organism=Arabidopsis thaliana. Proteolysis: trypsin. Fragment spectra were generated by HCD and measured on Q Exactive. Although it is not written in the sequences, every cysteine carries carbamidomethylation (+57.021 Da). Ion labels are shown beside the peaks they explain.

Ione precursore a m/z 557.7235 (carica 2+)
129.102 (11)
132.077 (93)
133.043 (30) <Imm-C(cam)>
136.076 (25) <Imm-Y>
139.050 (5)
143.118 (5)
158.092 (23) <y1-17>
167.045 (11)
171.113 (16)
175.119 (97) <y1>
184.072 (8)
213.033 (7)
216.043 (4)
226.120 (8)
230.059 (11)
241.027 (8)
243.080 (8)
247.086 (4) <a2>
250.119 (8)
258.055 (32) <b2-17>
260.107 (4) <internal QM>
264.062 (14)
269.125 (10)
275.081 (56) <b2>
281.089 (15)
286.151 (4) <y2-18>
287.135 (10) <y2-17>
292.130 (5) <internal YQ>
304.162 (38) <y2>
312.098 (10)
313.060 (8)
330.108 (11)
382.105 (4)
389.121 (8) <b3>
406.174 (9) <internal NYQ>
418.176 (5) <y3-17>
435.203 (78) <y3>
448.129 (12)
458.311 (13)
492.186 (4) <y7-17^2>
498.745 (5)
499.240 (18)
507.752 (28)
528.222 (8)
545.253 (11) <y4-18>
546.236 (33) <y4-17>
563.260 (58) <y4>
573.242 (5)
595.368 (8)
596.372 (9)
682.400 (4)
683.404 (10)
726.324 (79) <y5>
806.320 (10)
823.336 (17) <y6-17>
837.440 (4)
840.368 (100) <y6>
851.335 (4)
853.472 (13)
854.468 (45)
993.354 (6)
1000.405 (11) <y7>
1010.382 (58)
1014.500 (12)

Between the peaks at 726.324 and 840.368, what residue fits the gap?
The residue matching the gap of 114.044 is asparagine (N), residue mass 114.043.

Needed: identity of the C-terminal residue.
That is arginine (R).

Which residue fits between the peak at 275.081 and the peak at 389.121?
Between the peaks lies a gap of 114.040, matching asparagine (N), for which the residue mass is 114.043.

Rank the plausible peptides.
NCNYQMER
Est. probability: 99%
Also possible: nothing close

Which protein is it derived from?
Small ribosomal subunit protein uS2z (RPSaA, Q08682), residues 33 to 40 (other genes whose proteins hold it: 5).

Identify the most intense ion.
Peak at m/z 840.368, assigned y6: the last 6 residues (NYQMER), charge 1+.